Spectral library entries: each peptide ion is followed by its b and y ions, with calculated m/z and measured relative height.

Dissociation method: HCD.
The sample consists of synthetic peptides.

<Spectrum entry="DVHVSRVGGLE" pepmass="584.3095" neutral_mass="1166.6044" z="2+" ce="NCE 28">
<mz>148.060 215.103 261.145 318.166 347.685 352.162 375.187 397.219 425.730 451.230 454.241 474.256 477.262 510.783 526.796 538.262 630.357 694.363 717.389 793.432 816.457 850.453 907.474 953.516 1020.559</mz>
<intensity>7.50 2.59 2.00 0.49 1.38 35.33 1.41 0.47 1.66 10.39 5.89 1.59 100.00 10.17 14.79 1.49 3.15 2.50 36.87 2.39 38.96 1.13 2.51 9.00 2.29</intensity>
<assignment>"y1" "b2" "y2" "y3" "b6 2+" "b3" "y4" "b7 2+" "b8 2+" "b4" "b9 2+" "y5" "y9 2+" "b10 2+" "y10 2+" "b5" "y6" "b6" "y7" "b7" "y8" "b8" "b9" "y9" "b10"</assignment>
</Spectrum>

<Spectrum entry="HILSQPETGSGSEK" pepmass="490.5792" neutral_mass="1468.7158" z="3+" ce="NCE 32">
<mz>147.113 226.137 251.150 276.155 290.166 333.159 338.692 363.187 364.234 403.214 420.209 446.206 451.266 453.738 507.241 564.262 579.325 665.310 794.353 805.420 891.405</mz>
<intensity>15.81 1.61 59.52 6.10 2.25 2.13 2.46 6.43 33.57 0.93 10.62 46.24 23.78 2.37 16.35 48.07 65.19 100.00 19.93 3.49 31.13</intensity>
<assignment>"y1" "b4 2+" "b2" "y2" "b5 2+" "y7 2+" "b6 2+" "y3" "b3" "b7 2+" "y4" "y9 2+" "b4" "b8 2+" "y5" "y6" "b5" "y7" "y8" "b7" "y9"</assignment>
</Spectrum>

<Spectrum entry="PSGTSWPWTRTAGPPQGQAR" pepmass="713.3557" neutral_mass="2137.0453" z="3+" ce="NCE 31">
<mz>175.119 185.092 242.114 343.161 377.204 430.193 569.807 616.273 620.331 656.347 713.371 753.400 761.897 810.422 854.937 881.459 898.453 948.977 977.488 982.506 1021.004</mz>
<intensity>6.03 16.46 5.13 6.45 5.49 4.41 1.45 3.82 1.40 5.90 90.92 12.15 100.00 7.93 27.93 4.98 30.86 12.15 45.73 3.55 67.19</intensity>
<assignment>"y1" "b2" "b3" "b4" "y7 2+" "b5" "y11 2+" "b6" "y12 2+" "y6" "y13 2+" "y7" "y14 2+" "y8" "y15 2+" "y9" "y16 2+" "y17 2+" "y18 2+" "y10" "y19 2+"</assignment>
</Spectrum>

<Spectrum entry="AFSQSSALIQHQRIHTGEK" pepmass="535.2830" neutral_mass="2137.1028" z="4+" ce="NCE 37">
<mz>147.113 219.113 333.177 434.225 484.767 487.276 539.966 553.297 571.283 617.326 673.868 684.367 730.410 765.929 809.445 852.950 852.961 968.527 1105.586</mz>
<intensity>100.00 53.96 33.08 46.26 11.79 18.26 10.26 42.02 42.02 38.77 57.67 56.93 37.13 36.99 40.84 62.16 62.16 22.91 28.56</intensity>
<assignment>"y1" "b2" "y3" "y4" "y8 2+" "y12 3+" "y14 3+" "y9 2+" "y5" "y10 2+" "y11 2+" "y6" "y12 2+" "y13 2+" "y14 2+" "b15 2+" "y15 2+" "y8" "y9"</assignment>
</Spectrum>

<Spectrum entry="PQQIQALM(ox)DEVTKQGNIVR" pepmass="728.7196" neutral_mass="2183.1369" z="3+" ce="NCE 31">
<mz>175.119 226.119 274.187 354.177 407.748 458.272 467.261 507.806 558.336 572.328 595.320 629.841 666.357 686.394 703.359 759.901 779.441 795.419 814.489 859.449 915.537 915.991 980.020 1014.605 1143.648 1170.546 1258.675 1405.710</mz>
<intensity>24.22 100.00 5.72 62.11 8.59 8.94 24.40 5.44 25.98 13.68 11.49 6.69 11.32 41.99 15.69 11.91 9.23 28.25 17.52 33.94 36.35 33.52 34.59 13.10 8.04 5.17 10.23 2.61</intensity>
<assignment>"y1" "b2" "y2" "b3" "y7 2+" "y8 2+" "b4" "y9 2+" "y5" "y10 2+" "b5" "y11 2+" "b6" "y6" "y12 2+" "y13 2+" "b7" "y14 2+" "y7" "y15 2+" "y8" "y16 2+" "y17 2+" "y9" "y10" "b10" "y11" "y12"</assignment>
</Spectrum>

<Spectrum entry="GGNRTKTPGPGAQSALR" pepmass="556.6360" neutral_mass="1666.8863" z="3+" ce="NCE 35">
<mz>115.050 175.119 229.093 287.669 288.203 307.672 358.196 359.240 385.194 400.225 406.722 428.735 435.233 446.272 477.262 483.759 486.242 512.270 527.786 547.789 574.331 591.833 611.818 614.337 642.357 645.368 655.334 690.853 702.389 715.385 747.395 777.429 799.442 812.437 856.464 869.459 953.516 1023.533 1054.564 1094.570</mz>
<intensity>2.13 17.64 0.93 0.57 2.93 2.39 32.84 5.72 10.34 100.00 7.43 17.07 8.94 25.42 57.52 1.99 7.03 2.72 5.79 4.47 25.29 0.31 2.49 31.15 0.81 19.26 1.92 2.02 45.41 23.94 0.65 0.62 35.84 0.62 39.18 15.54 21.30 0.42 1.17 0.49</intensity>
<assignment>"b2" "y1" "b3" "y5 2+" "y2" "b6 2+" "b7 2+" "y3" "b4" "y8 2+" "b8 2+" "y9 2+" "b9 2+" "y4" "y10 2+" "b10 2+" "b5" "b11 2+" "y11 2+" "b12 2+" "y5" "y12 2+" "b13 2+" "b6" "y13 2+" "y6" "b14 2+" "b15 2+" "y7" "b7" "b16 2+" "y15 2+" "y8" "b8" "y9" "b9" "y10" "b11" "y11" "b12"</assignment>
</Spectrum>

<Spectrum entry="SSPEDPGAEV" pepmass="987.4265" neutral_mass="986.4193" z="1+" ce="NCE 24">
<mz>472.240 516.194 587.267 613.246 670.268 741.305 813.362 870.348 900.395</mz>
<intensity>100.00 3.28 17.22 1.57 3.65 28.49 58.40 33.47 1.10</intensity>
<assignment>"y5" "b5" "y6" "b6" "b7" "b8" "y8" "b9" "y9"</assignment>
</Spectrum>

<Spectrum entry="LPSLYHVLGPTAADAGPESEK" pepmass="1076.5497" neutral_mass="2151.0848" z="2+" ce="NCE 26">
<mz>147.113 211.144 276.155 298.176 363.187 411.260 574.324 589.283 646.304 711.382 717.341 789.892 810.451 832.368 871.423 903.405 923.535 927.965 971.481 974.443 980.556 1003.497 1020.008 1172.543 1229.564 1249.694 1320.731 1342.649 1435.758 1441.717 1506.795 1563.817 1578.776 1741.839 1789.912</mz>
<intensity>5.37 2.64 2.54 6.63 12.26 4.36 14.29 15.95 24.74 38.72 57.13 22.35 85.94 14.15 9.27 14.65 72.61 10.91 21.89 6.09 33.79 4.92 16.54 49.15 100.00 5.34 6.04 86.96 25.46 27.42 10.58 7.74 18.95 5.67 4.52</intensity>
<assignment>"y1" "b2" "y2" "b3" "y3" "b4" "b5" "y5" "y6" "b6" "y7" "y16 2+" "b7" "y8" "y17 2+" "y9" "b8" "y18 2+" "y19 2+" "y10" "b9" "b20 2+" "y20 2+" "y12" "y13" "b12" "b13" "y14" "b14" "y15" "b15" "b16" "y16" "y17" "b18"</assignment>
</Spectrum>

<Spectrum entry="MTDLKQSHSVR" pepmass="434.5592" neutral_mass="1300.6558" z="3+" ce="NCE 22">
<mz>175.119 233.095 249.643 274.187 293.159 348.122 357.188 361.219 421.236 461.206 471.229 477.778 498.278 514.745 535.291 585.310 585.815 713.369 841.464</mz>
<intensity>0.95 11.90 1.03 0.97 0.90 3.34 6.38 7.02 11.22 0.87 2.10 21.29 1.56 0.70 68.75 3.61 100.00 5.50 1.06</intensity>
<assignment>"y1" "b2" "y4 2+" "y2" "y5 2+" "b3" "y6 2+" "y3" "y7 2+" "b4" "b8 2+" "y8 2+" "y4" "b9 2+" "y9 2+" "y5" "y10 2+" "y6" "y7"</assignment>
</Spectrum>

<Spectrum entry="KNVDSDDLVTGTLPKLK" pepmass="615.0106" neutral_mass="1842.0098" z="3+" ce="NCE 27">
<mz>147.113 243.145 260.197 299.718 342.214 350.242 378.753 387.667 388.292 429.276 444.209 457.241 478.811 485.345 493.743 535.353 544.267 544.273 572.778 598.429 623.302 659.299 679.844 693.896 699.476 751.409 756.498 774.326 800.943 848.959 857.545 857.965 887.411 956.614 986.479 1087.527 1144.548 1245.596 1358.680 1501.811</mz>
<intensity>4.26 0.83 3.46 1.45 1.98 1.61 6.63 4.32 1.38 38.82 8.36 3.51 9.10 37.72 6.97 1.53 16.47 16.47 0.75 8.22 2.57 3.56 0.73 1.86 13.71 3.96 50.54 49.88 5.24 5.82 100.00 13.71 95.56 10.30 33.74 2.60 1.55 1.80 1.37 0.81</intensity>
<assignment>"y1" "b2" "y2" "y5 2+" "b3" "y6 2+" "y7 2+" "b7 2+" "y3" "y8 2+" "b8 2+" "b4" "y9 2+" "y4" "b9 2+" "y10 2+" "b10 2+" "b5" "b11 2+" "y5" "b12 2+" "b6" "b13 2+" "y13 2+" "y6" "y14 2+" "y7" "b7" "y15 2+" "b16 2+" "y8" "y16 2+" "b8" "y9" "b9" "b10" "b11" "b12" "b13" "y14"</assignment>
</Spectrum>

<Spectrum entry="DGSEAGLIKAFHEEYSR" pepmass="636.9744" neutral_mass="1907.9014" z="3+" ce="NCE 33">
<mz>173.056 175.119 260.088 262.151 389.130 410.683 425.214 460.167 484.217 517.189 519.736 545.282 554.257 583.783 613.812 630.273 640.325 683.299 696.867 725.378 743.357 760.896 820.358 825.418 868.934 897.444 942.489 967.427 1038.464 1089.557 1166.559 1279.643</mz>
<intensity>46.17 14.37 42.46 7.15 14.47 30.57 22.77 3.32 6.34 4.69 21.86 7.09 40.16 89.45 3.16 3.23 64.40 62.45 16.74 100.00 3.13 99.46 68.12 32.40 12.55 3.90 4.28 62.79 96.14 3.26 46.56 8.91</intensity>
<assignment>"b2" "y1" "b3" "y2" "b4" "y6 2+" "y3" "b5" "y7 2+" "b6" "y8 2+" "b11 2+" "y4" "y9 2+" "b12 2+" "b7" "y10 2+" "y5" "y11 2+" "y12 2+" "b8" "y13 2+" "y6" "y14 2+" "y15 2+" "y16 2+" "b10" "y7" "y8" "b11" "y9" "y10"</assignment>
</Spectrum>